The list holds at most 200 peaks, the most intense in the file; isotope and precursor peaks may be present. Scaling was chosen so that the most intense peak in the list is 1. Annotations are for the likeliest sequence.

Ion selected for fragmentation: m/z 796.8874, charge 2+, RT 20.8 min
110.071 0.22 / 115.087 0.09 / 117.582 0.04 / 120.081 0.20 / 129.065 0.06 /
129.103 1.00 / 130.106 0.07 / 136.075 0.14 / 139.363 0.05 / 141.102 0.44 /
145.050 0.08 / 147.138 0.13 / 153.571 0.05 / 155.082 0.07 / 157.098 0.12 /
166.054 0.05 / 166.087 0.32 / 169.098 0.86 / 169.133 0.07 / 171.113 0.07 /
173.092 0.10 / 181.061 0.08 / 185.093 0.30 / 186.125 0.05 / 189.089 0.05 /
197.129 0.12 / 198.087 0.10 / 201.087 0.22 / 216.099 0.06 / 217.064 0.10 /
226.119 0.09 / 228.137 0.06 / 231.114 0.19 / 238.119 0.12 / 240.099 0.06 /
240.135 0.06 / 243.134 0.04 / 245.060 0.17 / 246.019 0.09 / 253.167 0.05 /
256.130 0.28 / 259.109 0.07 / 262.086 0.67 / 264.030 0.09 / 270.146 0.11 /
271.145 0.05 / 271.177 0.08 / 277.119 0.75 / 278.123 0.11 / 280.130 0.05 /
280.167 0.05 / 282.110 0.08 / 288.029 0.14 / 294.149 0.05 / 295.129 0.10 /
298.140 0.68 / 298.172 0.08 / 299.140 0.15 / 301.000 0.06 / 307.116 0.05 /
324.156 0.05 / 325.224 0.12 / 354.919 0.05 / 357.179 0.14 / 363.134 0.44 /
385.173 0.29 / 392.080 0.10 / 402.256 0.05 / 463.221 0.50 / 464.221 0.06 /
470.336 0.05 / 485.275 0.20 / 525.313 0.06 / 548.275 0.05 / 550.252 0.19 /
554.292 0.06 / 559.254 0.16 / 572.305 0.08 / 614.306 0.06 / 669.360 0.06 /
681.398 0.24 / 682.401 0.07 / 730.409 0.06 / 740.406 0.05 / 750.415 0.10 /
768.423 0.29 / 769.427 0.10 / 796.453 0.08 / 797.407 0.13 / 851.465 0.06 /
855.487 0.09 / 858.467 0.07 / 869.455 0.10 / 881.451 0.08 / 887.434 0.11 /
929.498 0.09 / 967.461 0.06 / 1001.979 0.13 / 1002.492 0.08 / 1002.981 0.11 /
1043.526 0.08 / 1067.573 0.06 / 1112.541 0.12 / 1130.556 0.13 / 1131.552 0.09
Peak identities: 166.087 -> y_1 +F; 295.129 -> y_2 +E; 463.221 -> y_4 +PA; 550.252 -> y_5 +S; 262.086 -> b_2 +M[Oxidation]N; 363.134 -> b_3 +T; 559.254 -> b_5 +PV; 887.434 -> b_8 +KAE; 1043.526 -> b_10 +GV; 1130.556 -> b_11 +S; 614.306 -> b_12^2 +P; 277.119 -> y_2-H2O; 198.087 -> b_2-CH4SO; 245.060 -> b_2-NH3; 1112.541 -> b_11-H2O; 238.119 -> SPA-H2O internal; 256.130 -> SPA internal; 280.130 -> PAE-H2O internal; 298.140 -> PAE internal; 325.224 -> PVK internal; 357.179 -> AEGV internal; 385.173 -> SPAE internal; 120.081 -> immonium F; 278.123 -> y_2-H2O+i; 464.221 -> y_4+i; 1131.552 -> b_11+i
ID: M[Oxidation]NTPVKAEGVSPAEF (confidence 0.99)
Precursor error: +3.2 ppm; Matched intensity: 40%; Cleavages seen: 9 of 14; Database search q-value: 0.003

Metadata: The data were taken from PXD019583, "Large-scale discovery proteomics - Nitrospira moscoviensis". The sample was sourced from Nitrospira moscoviensis. Conditions of this sample: strain: M-1; genome: NZ_CP011801.1; material: cells; medium: NOB mineral salts medium with nitrite; setting: membrane bioreactor, steady state; extract: membrane protein fraction (DDM solubilised). The protease here was chymotrypsin. What were the spectra measured on? Q Exactive.